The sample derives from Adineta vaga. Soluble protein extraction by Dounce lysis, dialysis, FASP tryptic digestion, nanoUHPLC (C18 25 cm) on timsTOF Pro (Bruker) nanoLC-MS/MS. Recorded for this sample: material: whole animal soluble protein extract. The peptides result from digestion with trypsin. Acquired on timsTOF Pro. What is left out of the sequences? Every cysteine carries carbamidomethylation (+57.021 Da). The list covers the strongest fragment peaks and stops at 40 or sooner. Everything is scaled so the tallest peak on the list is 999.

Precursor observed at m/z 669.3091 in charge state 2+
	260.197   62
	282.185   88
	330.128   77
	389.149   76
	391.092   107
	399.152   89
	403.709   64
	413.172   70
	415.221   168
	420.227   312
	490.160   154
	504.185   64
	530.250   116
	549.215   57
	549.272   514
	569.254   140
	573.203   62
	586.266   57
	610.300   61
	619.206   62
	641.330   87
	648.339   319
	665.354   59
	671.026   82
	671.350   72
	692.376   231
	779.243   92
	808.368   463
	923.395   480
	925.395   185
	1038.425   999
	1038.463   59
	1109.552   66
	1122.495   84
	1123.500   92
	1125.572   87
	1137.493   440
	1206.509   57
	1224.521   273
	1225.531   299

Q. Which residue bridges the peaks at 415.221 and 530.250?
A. The difference is 115.029, which corresponds to aspartate (D), residue mass 115.027.

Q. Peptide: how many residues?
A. Residue count: 11.

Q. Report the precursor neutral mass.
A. The value is 1336.604 Da, the product of (m/z − 1.00728) and 2.

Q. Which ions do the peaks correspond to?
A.
260.197,y2 +LK
420.227,y3 +C
549.272,y4 +E
648.339,y5 +V
808.368,y6 +C
923.395,y7 +D
1038.425,y8 +D
1137.493,y9 +V
569.254,y9^2
1224.521,y10 +S
415.221,b4
530.250,b5 +D
1206.509,y10-H2O
282.185,b3-H2O
330.128,int(VDD)
389.149,int(CVE)
391.092,int(DDC)
490.160,int(VDDC)
1225.531,y10+i

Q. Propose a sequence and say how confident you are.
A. LSVDDCVECLK
Match confidence: 0.99

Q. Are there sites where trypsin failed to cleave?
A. Missed cleavages: none.

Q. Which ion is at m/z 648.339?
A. The signal at m/z 648.339 is annotated y5: the last 5 residues (VECLK), charge 1+.

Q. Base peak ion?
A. mz=1038.425; ion=y8; description=the last 8 residues (DDCVECLK), charge 1+